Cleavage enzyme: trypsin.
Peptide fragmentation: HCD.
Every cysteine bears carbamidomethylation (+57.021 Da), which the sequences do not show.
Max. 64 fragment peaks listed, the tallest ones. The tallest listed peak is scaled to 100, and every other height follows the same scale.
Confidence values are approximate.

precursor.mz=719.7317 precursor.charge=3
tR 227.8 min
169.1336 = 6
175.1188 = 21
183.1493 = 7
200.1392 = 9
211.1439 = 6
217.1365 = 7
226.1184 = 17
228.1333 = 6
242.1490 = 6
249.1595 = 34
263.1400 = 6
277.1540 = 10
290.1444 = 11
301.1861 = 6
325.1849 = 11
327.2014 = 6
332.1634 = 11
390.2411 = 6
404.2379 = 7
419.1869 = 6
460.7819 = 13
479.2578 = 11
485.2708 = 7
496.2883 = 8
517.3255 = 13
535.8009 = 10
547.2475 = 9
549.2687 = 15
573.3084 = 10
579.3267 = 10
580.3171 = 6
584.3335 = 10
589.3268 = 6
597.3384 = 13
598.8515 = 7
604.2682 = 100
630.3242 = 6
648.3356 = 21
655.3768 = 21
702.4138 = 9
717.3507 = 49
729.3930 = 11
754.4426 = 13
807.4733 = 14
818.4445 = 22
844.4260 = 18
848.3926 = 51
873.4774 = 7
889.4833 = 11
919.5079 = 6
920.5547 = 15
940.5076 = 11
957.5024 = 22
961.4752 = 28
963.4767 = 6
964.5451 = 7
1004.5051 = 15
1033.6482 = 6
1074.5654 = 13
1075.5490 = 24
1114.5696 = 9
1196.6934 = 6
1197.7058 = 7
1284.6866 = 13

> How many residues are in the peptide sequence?
18 residues.

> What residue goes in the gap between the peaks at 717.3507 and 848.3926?
The distance between the peaks is 131.0419, which fits the residue mass of methionine (M), 131.0405.

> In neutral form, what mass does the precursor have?
From (m/z − 1.00728) × 3 we get 2156.173 Da.

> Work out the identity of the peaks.
175.1188: y1+, 290.1444: y2+, 419.1869: y3+, 547.2475: y4+, 604.2682: y5+, 717.3507: y6+, 848.3926: y7+, 961.4752: y8+, 1074.5654: y9+, 1284.6866: y11+, 919.5079: y16++, 873.4774: b7+, 1196.6934: b10+, 598.8515: b10++, 325.1849: int(PQV), 327.2014: int(KTP), 1197.7058: b10+ isotope

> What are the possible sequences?
(+43.01)-YIPQVKTPLLLMLGQEDR 0.99

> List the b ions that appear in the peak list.
b7 and b10.

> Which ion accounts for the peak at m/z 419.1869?
The signal at m/z 419.1869 is annotated y3+: the last 3 residues (EDR), charge 1+.